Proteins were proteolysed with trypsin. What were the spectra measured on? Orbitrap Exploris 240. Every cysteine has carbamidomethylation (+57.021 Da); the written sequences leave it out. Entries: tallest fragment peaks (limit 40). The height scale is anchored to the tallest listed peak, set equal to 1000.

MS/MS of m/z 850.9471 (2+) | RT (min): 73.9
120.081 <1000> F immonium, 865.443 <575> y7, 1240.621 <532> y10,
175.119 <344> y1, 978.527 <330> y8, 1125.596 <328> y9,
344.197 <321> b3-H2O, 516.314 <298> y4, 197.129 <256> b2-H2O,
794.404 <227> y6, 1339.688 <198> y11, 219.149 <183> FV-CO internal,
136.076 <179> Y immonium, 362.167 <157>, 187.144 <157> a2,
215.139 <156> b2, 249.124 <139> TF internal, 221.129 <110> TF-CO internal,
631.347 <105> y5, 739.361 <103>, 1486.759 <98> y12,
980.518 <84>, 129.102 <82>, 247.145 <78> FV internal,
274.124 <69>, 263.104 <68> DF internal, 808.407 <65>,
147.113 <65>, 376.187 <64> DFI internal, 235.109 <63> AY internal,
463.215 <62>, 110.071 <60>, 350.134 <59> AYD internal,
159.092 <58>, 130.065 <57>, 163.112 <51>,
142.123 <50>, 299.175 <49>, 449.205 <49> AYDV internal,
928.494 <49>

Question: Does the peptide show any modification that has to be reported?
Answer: Modifications to report: none.

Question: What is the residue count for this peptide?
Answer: It contains 14 residues.

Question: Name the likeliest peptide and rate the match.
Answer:
  ITFVDFIAYDVIER (confidence 0.99)